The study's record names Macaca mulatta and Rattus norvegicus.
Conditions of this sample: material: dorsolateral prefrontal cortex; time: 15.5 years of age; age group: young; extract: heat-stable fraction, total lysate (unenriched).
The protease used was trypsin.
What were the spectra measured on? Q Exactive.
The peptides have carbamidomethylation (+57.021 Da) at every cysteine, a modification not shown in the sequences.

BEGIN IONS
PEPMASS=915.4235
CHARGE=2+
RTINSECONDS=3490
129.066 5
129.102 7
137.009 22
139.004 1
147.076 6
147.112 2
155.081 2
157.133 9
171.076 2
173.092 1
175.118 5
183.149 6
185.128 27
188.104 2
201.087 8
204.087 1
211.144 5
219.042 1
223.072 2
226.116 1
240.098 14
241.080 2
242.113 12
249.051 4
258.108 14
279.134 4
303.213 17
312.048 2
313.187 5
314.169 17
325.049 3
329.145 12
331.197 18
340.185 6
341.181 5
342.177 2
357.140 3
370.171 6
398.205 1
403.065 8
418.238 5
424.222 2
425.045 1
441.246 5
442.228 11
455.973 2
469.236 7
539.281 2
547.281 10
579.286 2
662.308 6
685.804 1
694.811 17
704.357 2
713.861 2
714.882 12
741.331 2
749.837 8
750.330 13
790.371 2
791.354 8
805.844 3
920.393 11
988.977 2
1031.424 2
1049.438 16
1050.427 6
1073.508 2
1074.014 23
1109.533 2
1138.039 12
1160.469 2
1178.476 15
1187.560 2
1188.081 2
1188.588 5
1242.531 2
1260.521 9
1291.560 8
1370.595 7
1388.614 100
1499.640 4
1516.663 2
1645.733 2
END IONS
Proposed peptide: IAEQPLEEEEDEDRK
Confidence: high, 99%
Modified residues: none | Molecular formula: C75H120N20O33 | Intensity explained: 63% | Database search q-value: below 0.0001 | Residues whose order the peaks leave open: I1-A2
Assignments: {"y1": 147.112, "y2": 303.213, "y3": 418.238, "y4": 547.281, "y5": 662.308, "y6": 791.354, "y7": 920.393, "y8": 1049.438, "y9": 1178.476, "y10": 1291.560, "y11": 1388.614, "y11++": 694.811, "y12": 1516.663, "b2": 185.128, "b3": 314.169, "b4": 442.228, "b5": 539.281, "y1-H2O": 129.102, "y8-H2O": 1031.424, "y9-H2O": 1160.469, "y11-H2O": 1370.595, "y11-H2O++": 685.804, "y12-NH3": 1499.640, "y12-H2O++": 749.837, "y12-NH3++": 750.330, "b4-H2O": 424.222, "a2": 157.133, "int. AE-CO": 173.092, "int. PL-CO": 183.149, "int. AE": 201.087, "int. PL": 211.144, "int. QP": 226.116, "int. EQ-H2O": 240.098, "int. EQ": 258.108, "int. AEQ": 329.145, "int. PLE": 340.185}